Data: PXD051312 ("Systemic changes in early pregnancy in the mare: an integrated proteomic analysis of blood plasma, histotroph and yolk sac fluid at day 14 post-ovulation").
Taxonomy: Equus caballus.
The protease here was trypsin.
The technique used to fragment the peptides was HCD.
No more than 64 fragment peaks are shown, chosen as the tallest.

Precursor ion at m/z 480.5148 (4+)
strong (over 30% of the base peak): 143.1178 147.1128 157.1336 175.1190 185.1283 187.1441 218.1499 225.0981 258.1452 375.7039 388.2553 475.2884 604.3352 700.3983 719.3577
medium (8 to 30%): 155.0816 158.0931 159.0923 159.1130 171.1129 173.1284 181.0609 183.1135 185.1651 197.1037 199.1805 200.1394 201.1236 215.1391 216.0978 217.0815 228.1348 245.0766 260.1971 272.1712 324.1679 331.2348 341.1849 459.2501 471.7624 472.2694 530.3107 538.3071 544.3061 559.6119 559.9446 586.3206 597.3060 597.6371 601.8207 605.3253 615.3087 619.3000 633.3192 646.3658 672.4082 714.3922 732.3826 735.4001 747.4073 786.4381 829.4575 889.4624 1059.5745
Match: IASHSHVKGLGLDESGLAK
Assignment confidence: 99%
Monoisotopic mass: 1918.0272 Da | Error: +1.5 ppm | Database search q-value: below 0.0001 | Protein match: RuvB-like helicase (RUVBL1, A0A9L0RH46) | Position in protein: 15-33 | Protein's organism: Equus caballus
Assignments:
- y1+, 147.1128
- a2+, 157.1336
- b2+, 185.1283
- y2-H2O+, 200.1394
- y2-NH3+, 201.1236
- y2+, 218.1499
- int GLG, 228.1348
- int SGL, 258.1452
- int SHV, 324.1679
- y3+, 331.2348
- y4+, 388.2553
- b9++, 459.2501
- y5+, 475.2884
- b11++, 544.3061
- y6-H2O+, 586.3206
- y6+, 604.3352
- b6-H2O+, 615.3087
- b6+, 633.3192
- y7+, 719.3577
- b7+, 732.3826
- y15-NH3++, 747.4073
- y9+, 889.4624
- y11+, 1059.5745